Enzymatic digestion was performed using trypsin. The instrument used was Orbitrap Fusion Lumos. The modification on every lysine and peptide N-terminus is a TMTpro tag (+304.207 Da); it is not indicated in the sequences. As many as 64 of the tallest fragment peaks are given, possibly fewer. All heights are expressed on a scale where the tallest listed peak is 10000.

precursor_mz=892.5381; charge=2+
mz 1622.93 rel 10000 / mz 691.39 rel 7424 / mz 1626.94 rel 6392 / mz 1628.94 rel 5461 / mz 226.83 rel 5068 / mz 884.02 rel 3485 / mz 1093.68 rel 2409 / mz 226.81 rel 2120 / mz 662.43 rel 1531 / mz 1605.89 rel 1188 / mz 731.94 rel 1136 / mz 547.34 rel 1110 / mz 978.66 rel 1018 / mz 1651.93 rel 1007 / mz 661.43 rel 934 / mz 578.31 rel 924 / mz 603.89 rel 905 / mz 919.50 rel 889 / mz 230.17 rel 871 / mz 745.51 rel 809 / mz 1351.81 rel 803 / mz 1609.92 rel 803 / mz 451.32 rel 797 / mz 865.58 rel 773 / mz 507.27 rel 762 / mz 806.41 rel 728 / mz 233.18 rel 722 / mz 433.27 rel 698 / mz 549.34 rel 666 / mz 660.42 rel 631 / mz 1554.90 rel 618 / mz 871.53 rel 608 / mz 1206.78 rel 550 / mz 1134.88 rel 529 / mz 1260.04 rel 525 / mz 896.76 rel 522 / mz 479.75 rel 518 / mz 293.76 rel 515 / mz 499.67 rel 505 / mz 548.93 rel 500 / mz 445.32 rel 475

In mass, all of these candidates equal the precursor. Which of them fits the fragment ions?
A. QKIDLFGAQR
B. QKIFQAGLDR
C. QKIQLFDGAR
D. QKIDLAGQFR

Best fit: D

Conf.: 0.99
Peak identities:
433.27: b1
507.27: y4
578.31: y5
603.89: b5(2+)
691.39: y6
731.94: b8(2+)
806.41: y7
865.58: b2
884.02: prec-NH3(2+)
919.50: y8
978.66: b3
1093.68: b4
1206.78: b5
1351.81: y9